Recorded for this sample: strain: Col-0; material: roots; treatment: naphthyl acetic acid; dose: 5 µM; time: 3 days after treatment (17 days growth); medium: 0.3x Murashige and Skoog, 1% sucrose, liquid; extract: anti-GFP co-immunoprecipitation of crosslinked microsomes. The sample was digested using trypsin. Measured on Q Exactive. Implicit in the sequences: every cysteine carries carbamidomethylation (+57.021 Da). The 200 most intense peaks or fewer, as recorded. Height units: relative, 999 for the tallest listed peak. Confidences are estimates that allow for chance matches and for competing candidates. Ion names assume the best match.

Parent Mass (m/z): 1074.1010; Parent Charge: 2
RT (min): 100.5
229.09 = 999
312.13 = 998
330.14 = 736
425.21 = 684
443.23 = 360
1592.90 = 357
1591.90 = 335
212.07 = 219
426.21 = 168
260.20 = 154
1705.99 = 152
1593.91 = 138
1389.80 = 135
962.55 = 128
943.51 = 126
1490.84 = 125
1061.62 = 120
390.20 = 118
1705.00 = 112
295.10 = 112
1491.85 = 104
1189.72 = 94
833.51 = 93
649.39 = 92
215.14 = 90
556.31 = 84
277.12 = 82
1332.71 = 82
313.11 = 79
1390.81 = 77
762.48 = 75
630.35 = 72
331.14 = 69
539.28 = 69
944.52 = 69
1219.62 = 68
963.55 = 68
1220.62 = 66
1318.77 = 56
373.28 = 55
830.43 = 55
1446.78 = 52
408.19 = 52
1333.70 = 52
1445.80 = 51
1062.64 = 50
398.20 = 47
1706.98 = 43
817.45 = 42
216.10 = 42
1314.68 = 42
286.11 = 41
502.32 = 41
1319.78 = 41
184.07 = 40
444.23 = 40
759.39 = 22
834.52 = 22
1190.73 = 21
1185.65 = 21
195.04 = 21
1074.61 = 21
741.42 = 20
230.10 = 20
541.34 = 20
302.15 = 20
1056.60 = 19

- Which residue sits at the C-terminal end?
  K, that is, lysine.

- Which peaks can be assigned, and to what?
  212.07 -> b2-NH3, 215.14 -> int TL, 216.10 -> int NT, 229.09 -> b2, 230.10 -> b2 13C, 260.20 -> y2, 277.12 -> int FE, 302.15 -> a3, 312.13 -> b3-H2O, 313.11 -> b3-NH3, 330.14 -> b3, 331.14 -> b3 13C, 373.28 -> y3, 390.20 -> int LFE, 425.21 -> b4-H2O, 443.23 -> b4, 444.23 -> b4 13C, 502.32 -> y4, 539.28 -> b5-NH3, 556.31 -> b5, 649.39 -> y5, 762.48 -> y6, 833.51 -> y7, 834.52 -> y7 13C, 962.55 -> y8, 963.55 -> y8 13C, 1061.62 -> y9, 1185.65 -> b11, 1189.72 -> y10, 1190.73 -> y10 13C, 1314.68 -> b12, 1318.77 -> y11, 1319.78 -> y11 13C, 1389.80 -> y12, 1390.81 -> y12 13C, 1490.84 -> y13, 1491.85 -> y13 13C, 1591.90 -> y14, 1592.90 -> y14 13C, 1593.91 -> y14 13C2

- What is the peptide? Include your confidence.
  NNTLITTAEKVEALFELIK
ID confidence: almost certain

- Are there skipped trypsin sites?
  It contains 1, located after K10.

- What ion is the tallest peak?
  It is b2 at m/z 229.09: the first 2 residues (NN), charge 1+.

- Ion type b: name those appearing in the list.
  b2, b3, b4, b5, b11 and b12.